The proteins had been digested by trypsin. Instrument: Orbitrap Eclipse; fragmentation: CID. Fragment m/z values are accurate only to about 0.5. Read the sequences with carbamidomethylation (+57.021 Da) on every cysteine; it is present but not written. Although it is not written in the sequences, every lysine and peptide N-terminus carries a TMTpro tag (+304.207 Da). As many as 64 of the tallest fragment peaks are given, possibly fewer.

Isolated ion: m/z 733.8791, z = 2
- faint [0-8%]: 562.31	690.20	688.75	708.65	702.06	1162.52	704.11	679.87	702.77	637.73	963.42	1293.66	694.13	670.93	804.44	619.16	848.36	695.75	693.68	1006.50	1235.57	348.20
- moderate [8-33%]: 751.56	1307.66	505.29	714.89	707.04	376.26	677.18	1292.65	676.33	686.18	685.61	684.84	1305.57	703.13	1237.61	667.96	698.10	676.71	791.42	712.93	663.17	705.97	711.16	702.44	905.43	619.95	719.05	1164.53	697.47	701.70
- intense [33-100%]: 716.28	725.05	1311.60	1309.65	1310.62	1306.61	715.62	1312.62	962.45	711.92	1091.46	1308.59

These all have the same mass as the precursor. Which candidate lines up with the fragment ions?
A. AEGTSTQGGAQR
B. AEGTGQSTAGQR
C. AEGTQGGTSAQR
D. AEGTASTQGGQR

Answer: C (AEGTQGGTSAQR). Matches among the b and y ions: 10 for A, 12 for B, 15 for C and 10 for D.

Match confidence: high
Annotated peaks:
725.05 precursor-H2O++
962.45 y10+
1091.46 y11+
505.29 b2+
376.26 b1+
1292.65 b11+
676.33 y7+
791.42 b5+
905.43 y9+ or b7+
1164.53 b10+
963.42 y10+ isotope
1293.66 b11+ isotope
804.44 y8+
848.36 b6+
1006.50 b8+
348.20 a1+